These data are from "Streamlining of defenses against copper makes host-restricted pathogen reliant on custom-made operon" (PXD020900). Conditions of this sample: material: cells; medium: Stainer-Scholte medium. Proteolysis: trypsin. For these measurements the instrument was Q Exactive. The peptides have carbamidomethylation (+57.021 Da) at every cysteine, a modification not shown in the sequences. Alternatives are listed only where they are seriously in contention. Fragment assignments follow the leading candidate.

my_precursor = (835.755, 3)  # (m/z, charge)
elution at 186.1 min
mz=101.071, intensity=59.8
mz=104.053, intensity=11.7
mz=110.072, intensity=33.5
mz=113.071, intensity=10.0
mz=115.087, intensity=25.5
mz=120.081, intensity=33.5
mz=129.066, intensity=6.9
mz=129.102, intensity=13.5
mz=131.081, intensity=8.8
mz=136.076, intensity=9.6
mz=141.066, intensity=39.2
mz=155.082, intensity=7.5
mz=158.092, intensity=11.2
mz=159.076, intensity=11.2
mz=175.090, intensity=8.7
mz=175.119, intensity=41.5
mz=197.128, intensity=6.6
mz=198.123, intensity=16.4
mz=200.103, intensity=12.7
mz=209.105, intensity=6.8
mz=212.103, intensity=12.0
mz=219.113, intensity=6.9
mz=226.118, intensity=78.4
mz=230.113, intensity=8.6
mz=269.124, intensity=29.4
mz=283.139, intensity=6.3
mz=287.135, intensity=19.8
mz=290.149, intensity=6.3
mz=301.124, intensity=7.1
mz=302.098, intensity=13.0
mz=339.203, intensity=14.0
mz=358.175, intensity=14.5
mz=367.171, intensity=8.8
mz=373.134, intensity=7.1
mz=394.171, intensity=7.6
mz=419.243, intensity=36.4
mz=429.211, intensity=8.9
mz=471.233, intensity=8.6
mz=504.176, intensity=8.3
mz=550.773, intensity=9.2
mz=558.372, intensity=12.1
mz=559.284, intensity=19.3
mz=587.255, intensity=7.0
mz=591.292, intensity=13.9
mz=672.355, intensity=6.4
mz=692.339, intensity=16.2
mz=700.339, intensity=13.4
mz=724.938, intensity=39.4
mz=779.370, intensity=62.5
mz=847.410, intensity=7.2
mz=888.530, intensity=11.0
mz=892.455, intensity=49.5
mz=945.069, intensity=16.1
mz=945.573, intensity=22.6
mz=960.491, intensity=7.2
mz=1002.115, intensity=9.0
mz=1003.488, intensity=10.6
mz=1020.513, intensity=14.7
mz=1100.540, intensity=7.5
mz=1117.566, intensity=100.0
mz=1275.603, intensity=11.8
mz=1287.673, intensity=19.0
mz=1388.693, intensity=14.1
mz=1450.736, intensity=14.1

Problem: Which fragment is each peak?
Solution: 175.12 y1 +R, 419.24 y3 +ML, 591.29 y5 +GD, 692.34 y6 +T, 779.37 y7 +S, 892.46 y8 +I, 1020.51 y9 +Q, 1117.57 y10 +P, 559.28 y10++, 1287.67 y12 +GI, 1450.74 y13 +Y, 159.08 b2 +GT, 287.14 b3 +Q, 358.18 b4 +A, 429.21 b5 +A, 1275.60 b12, 1388.69 b13 +I, 158.09 y1-NH3, 1003.49 y9-NH3, 1100.54 y10-NH3, 550.77 y10-NH3++, 141.07 b2-H2O, 269.12 b3-H2O, 131.08 a2, 198.12 internal PQ-CO, 200.10 internal QA, 212.10 internal TQ-H2O, 219.11 internal AF, 226.12 internal PQ, 230.11 internal TQ, 290.15 internal AAF, 339.20 internal IPQ, 367.17 internal TQH, 471.23 internal HYGI, 101.07 immonium Q, 104.05 immonium M, 110.07 immonium H, 120.08 immonium F, 136.08 immonium Y

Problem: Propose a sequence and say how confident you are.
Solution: GTQAAFLTQHYGIPQISTGDMLR [0.99]

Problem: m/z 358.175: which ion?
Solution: m/z 358.175 is due to b4, that is, the first 4 residues (GTQA), charge 1+.